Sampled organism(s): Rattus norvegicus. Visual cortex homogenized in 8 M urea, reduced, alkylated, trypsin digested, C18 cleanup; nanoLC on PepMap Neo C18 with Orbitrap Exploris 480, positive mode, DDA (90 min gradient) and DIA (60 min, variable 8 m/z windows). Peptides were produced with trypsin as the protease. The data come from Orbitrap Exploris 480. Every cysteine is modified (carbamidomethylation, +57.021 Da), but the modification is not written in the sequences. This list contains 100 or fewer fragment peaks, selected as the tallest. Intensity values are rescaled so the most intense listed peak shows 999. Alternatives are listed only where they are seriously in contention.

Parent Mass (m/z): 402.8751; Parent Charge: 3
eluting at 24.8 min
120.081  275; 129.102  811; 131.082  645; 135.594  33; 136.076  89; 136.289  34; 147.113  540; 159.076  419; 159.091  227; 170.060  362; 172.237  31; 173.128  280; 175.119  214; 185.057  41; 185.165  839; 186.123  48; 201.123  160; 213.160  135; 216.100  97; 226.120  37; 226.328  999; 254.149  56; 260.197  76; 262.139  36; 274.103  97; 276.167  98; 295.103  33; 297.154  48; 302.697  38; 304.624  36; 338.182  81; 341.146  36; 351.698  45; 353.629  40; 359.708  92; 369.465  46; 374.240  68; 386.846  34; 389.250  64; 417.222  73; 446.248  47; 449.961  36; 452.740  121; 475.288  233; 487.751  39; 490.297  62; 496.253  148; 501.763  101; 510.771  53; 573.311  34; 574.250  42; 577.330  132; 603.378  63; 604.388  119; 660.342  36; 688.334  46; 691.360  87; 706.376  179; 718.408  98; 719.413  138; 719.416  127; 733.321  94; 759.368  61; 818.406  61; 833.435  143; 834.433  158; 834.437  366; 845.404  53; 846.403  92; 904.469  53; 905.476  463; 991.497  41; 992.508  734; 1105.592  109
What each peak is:
mz,ion
175.119,y1
276.167,y2
389.250,y3
490.297,y4
577.330,y5
706.376,y6
446.248,y8++
510.771,y9++
186.123,y3-H2O++
501.763,y9-H2O++
159.091,W immonium
Suggested sequence: WEGKESTITR (0.90)
Calculated mass: 1205.6041 Da
Matched intensity: 10%
Bonds covered: 8 of 9
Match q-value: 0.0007
Organism: Rattus norvegicus
Observed mass: 1205.603 Da
Order not fixed by the main ion series: G3-K4
Likely co-fragmented peptide: VLSADDKTNIK (3+), giving y1 147.113, b2 213.160, y2 260.197, y3 374.240, y4 475.288, y5 603.378, y6 718.408, y7 833.435, y8 904.469